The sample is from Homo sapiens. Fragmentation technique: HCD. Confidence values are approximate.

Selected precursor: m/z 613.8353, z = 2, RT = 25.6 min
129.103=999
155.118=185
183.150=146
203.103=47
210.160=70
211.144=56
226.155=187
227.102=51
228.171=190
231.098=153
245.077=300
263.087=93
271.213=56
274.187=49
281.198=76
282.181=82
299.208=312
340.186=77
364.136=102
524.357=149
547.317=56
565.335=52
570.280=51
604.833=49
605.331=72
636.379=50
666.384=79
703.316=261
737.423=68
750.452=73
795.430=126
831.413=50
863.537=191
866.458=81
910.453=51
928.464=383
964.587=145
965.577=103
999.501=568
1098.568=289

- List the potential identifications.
  KVAPKPELTED (prob. 99%)

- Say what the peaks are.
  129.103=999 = ?
155.118=185 = ?
183.150=146 = ?
203.103=47 = TE-CO internal
210.160=70 = b2-H2O
211.144=56 = b2-NH3
226.155=187 = PK internal
227.102=51 = PE internal
228.171=190 = b2
231.098=153 = TE internal
245.077=300 = y2-H2O
263.087=93 = y2
271.213=56 = a3
274.187=49 = ?
281.198=76 = b3-H2O
282.181=82 = b3-NH3
299.208=312 = b3
340.186=77 = PEL internal
364.136=102 = y3
524.357=149 = b5
547.317=56 = b10++
565.335=52 = PKPEL internal
570.280=51 = PELTE internal
604.833=49 = precursor-H2O++
605.331=72 = precursor-H2O++ iso1
636.379=50 = ?
666.384=79 = PKPELT internal
703.316=261 = y6
737.423=68 = ?
750.452=73 = b7
795.430=126 = ?
831.413=50 = y7
863.537=191 = b8
866.458=81 = ?
910.453=51 = y8-H2O
928.464=383 = y8
964.587=145 = b9
965.577=103 = ?
999.501=568 = y9
1098.568=289 = y10